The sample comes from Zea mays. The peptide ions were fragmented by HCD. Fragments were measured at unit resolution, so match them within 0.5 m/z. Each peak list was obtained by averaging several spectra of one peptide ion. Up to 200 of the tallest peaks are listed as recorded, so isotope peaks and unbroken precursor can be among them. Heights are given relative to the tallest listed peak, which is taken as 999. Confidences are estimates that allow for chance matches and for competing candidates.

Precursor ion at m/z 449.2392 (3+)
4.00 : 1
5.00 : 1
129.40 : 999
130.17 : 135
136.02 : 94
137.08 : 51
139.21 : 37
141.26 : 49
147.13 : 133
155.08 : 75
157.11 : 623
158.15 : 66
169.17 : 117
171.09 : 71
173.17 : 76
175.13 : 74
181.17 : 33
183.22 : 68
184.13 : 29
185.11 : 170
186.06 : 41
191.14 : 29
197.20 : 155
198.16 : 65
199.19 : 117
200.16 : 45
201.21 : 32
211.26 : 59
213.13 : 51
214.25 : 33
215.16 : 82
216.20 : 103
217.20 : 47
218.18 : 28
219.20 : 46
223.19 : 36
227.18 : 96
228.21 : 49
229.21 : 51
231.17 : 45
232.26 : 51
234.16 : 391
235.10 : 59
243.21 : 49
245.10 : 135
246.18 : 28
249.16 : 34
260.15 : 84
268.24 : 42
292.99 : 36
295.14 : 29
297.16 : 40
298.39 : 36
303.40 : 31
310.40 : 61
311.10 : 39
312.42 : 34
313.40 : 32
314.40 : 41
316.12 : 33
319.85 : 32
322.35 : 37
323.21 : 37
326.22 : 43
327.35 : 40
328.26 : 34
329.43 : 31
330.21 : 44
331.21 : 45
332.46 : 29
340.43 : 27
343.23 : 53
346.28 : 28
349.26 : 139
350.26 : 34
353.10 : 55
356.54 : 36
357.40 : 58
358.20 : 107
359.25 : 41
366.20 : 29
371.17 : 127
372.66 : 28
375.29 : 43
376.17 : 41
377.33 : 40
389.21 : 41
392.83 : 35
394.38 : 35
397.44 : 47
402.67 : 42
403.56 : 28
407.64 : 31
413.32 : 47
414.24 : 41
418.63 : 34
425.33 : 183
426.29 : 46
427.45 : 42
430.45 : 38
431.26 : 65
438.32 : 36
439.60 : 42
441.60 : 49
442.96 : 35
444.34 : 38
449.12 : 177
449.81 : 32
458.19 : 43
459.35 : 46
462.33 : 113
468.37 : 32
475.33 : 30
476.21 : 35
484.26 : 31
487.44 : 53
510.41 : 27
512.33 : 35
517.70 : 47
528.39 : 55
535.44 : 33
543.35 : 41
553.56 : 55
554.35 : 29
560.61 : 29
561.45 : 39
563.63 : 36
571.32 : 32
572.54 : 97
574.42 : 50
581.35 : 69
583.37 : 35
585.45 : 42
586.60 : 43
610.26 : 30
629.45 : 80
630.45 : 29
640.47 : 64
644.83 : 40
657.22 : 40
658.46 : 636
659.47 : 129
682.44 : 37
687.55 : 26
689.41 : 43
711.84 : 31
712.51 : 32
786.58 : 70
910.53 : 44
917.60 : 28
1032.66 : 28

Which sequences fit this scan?
ALEDMKPVLDSK (firm)

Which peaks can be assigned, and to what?
147.13: y1, 157.11: a2, 185.11: b2, 215.16: b4^2, 216.20: y2-H2O, 234.16: y2, 349.26: y3, 350.26: y3 M+1, 462.33: y4, 561.45: y5, 572.54: y10-H2O^2, 658.46: y6, 659.47: y6 M+1, 786.58: y7, 917.60: y8, 1032.66: y9

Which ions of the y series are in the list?
y1, y2, y3, y4, y5, y6, y7, y8 and y9.